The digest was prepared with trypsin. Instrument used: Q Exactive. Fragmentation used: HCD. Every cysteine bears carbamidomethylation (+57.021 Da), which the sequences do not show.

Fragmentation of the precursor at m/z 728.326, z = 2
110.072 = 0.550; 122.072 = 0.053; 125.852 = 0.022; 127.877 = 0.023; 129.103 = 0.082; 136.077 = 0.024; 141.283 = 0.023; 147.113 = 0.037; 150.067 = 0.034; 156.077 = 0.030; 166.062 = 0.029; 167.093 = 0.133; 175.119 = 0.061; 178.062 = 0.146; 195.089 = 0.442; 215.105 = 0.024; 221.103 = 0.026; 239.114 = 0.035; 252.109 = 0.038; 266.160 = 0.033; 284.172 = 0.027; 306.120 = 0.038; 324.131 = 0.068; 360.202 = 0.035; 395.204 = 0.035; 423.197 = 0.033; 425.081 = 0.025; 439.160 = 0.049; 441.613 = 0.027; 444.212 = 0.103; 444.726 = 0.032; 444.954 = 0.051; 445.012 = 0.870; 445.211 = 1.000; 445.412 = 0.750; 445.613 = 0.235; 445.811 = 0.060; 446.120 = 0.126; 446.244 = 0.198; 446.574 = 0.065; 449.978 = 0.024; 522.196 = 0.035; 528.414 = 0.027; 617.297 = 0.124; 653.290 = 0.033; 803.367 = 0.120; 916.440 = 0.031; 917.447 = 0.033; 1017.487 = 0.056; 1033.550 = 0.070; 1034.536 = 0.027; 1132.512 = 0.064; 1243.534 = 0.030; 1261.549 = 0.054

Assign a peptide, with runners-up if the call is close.
GHEDTIADQEANR (confidence 0.99)

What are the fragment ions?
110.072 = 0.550 [H immonium]; 122.072 = 0.053 [?]; 125.852 = 0.022 [?]; 127.877 = 0.023 [?]; 129.103 = 0.082 [?]; 136.077 = 0.024 [?]; 141.283 = 0.023 [?]; 147.113 = 0.037 [?]; 150.067 = 0.034 [?]; 156.077 = 0.030 [?]; 166.062 = 0.029 [?]; 167.093 = 0.133 [a2+]; 175.119 = 0.061 [y1+]; 178.062 = 0.146 [?]; 195.089 = 0.442 [b2+]; 215.105 = 0.024 [?]; 221.103 = 0.026 [?]; 239.114 = 0.035 [?]; 252.109 = 0.038 [?]; 266.160 = 0.033 [?]; 284.172 = 0.027 [?]; 306.120 = 0.038 [b3-H2O+]; 324.131 = 0.068 [b3+]; 360.202 = 0.035 [y3+]; 395.204 = 0.035 [?]; 423.197 = 0.033 [?]; 425.081 = 0.025 [?]; 439.160 = 0.049 [b4+]; 441.613 = 0.027 [?]; 444.212 = 0.103 [?]; 444.726 = 0.032 [?]; 444.954 = 0.051 [?]; 445.012 = 0.870 [?]; 445.211 = 1.000 [?]; 445.412 = 0.750 [?]; 445.613 = 0.235 [?]; 445.811 = 0.060 [?]; 446.120 = 0.126 [?]; 446.244 = 0.198 [?]; 446.574 = 0.065 [?]; 449.978 = 0.024 [?]; 522.196 = 0.035 [b5-H2O+]; 528.414 = 0.027 [?]; 617.297 = 0.124 [y5+]; 653.290 = 0.033 [b6+]; 803.367 = 0.120 [y7+]; 916.440 = 0.031 [y8+]; 917.447 = 0.033 [y8+ isotope]; 1017.487 = 0.056 [y9+]; 1033.550 = 0.070 [?]; 1034.536 = 0.027 [?]; 1132.512 = 0.064 [y10+]; 1243.534 = 0.030 [y11-H2O+]; 1261.549 = 0.054 [y11+]

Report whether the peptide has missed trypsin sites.
Zero.

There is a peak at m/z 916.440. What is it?
Identity of m/z 916.440: y8+ - the last 8 residues (IADQEANR), charge 1+.

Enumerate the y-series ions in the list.
y1, y3, y5, y7, y8, y9, y10 and y11.